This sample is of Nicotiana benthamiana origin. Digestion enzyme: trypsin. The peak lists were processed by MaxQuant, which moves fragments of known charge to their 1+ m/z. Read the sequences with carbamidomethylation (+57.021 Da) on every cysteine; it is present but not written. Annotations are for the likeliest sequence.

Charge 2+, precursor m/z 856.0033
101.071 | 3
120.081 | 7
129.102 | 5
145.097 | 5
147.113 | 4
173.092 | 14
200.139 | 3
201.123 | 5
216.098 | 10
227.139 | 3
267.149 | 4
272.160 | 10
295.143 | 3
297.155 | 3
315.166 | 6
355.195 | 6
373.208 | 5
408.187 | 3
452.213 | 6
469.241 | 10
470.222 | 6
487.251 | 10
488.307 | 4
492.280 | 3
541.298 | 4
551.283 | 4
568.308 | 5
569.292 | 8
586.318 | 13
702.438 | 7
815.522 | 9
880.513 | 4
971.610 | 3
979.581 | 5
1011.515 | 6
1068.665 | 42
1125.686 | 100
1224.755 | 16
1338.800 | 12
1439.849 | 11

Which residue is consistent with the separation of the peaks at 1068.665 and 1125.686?
The spacing of 57.021 matches glycine (G), whose residue mass is 57.021.

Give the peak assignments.
147.11,y1
488.31,y4
702.44,y6
815.52,y7
971.61,y9
1068.67,y10
1125.69,y11
1224.76,y12
1338.80,y13
1439.85,y14
173.09,b2
272.16,b3
373.21,b4
487.25,b5
586.32,b6
129.10,y1-H2O
355.20,b4-H2O
469.24,b5-H2O
470.22,b5-NH3
568.31,b6-H2O
569.29,b6-NH3
145.10,a2
201.12,int. VT
216.10,int. TN
297.16,int. VTN-H2O
315.17,int. VTN

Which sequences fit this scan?
#1 TAVTNVGPGVITIELVK (near certain)

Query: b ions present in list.
b2, b3, b4, b5 and b6.

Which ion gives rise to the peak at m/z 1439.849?
What appears at m/z 1439.849 is y14, namely the last 14 residues (TNVGPGVITIELVK), charge 1+.

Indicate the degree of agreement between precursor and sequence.
-0.4 ppm, based on a calculated m/z of 856.0036.

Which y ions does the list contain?
y1, y4, y6, y7, y9, y10, y11, y12, y13 and y14.